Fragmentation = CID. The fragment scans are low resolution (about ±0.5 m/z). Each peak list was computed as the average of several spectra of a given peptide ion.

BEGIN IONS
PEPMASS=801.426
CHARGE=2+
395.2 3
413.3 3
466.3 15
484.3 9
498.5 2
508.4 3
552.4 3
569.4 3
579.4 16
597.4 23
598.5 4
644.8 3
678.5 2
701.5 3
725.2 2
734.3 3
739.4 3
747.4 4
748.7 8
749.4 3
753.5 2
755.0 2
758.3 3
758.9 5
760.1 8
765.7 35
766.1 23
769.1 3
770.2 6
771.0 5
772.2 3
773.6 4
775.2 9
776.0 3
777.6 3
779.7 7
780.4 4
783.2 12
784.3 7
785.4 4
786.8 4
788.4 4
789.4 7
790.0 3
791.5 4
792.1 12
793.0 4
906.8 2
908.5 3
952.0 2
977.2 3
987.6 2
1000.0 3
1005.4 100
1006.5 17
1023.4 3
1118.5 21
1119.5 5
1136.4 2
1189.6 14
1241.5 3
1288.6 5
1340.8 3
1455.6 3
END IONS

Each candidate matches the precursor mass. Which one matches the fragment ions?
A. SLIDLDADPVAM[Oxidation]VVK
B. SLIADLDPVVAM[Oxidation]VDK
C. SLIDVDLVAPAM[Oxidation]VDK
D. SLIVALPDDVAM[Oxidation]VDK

SLIVALPDDVAM[Oxidation]VDK, candidate D. b and y ions matched in the spectrum: 5 for A, 12 for B, 11 for C and 19 for D.

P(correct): 0.99
Fragment annotation: 908.5 is y8, 1005.4 is y9, 1118.5 is y10, 1189.6 is y11, 1288.6 is y12, 644.8 is y12^2, 701.5 is y13^2, 413.3 is b4, 484.3 is b5, 597.4 is b6, 1241.5 is b12, 1340.8 is b13, 1455.6 is b14, 395.2 is b4-H2O, 466.3 is b5-H2O, 791.5 is b8-H2O, 569.4 is a6, 579.4 is b6-H2O or y5, 792.1 is parent-H2O^2, 598.5 is b6 13C, 1006.5 is y9 13C, 1119.5 is y10 13C